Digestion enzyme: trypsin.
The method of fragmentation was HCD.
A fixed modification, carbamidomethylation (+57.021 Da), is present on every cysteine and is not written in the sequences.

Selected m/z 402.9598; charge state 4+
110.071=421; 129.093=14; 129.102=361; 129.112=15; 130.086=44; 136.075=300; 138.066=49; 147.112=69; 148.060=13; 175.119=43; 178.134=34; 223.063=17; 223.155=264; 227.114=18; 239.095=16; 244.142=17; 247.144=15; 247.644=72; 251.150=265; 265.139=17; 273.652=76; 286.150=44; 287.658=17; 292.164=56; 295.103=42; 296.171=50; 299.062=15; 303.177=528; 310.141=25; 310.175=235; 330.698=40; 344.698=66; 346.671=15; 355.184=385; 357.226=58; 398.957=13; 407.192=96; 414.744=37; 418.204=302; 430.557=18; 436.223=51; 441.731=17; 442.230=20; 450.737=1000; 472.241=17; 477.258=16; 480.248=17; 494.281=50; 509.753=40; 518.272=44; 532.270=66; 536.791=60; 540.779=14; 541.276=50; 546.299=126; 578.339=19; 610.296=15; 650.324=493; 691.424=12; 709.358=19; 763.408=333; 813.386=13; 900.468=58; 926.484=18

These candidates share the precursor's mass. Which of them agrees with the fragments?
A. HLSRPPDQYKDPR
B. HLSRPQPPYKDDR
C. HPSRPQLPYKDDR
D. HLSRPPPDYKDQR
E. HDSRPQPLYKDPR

D: HLSRPPPDYKDQR. Counting the matched b and y ions gives 7 for A, 6 for B, 1 for C, 17 for D and 1 for E.

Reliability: almost certain
Fragment ions: b8^2 at 450.74; y2 at 303.18; Imm-H at 110.07; y5^2 at 355.18; y3 at 418.20; Imm-Y at 136.08; b2 at 251.15; a2 at 223.16; y4 at 546.30; int. DYK at 407.19; y4^2 at 273.65; b4^2 at 247.64; b9^2 at 532.27; b6^2 at 344.70; b8 at 900.47; int. LSR at 357.23; int. YK at 292.16; b11^3 at 436.22; b4 at 494.28; b5^2 at 296.17; y2-NH3 at 286.15; y1 at 175.12; y8^2 at 509.75; int. PPD at 310.14; b8-H2O^2 iso1 at 442.23; y5 at 709.36; b8-H2O^2 at 441.73; b5-NH3^2 at 287.66; y4-NH3^2 at 265.14; int. SR at 244.14; b4-NH3 at 477.26; y5-NH3^2 at 346.67; Imm-R at 129.11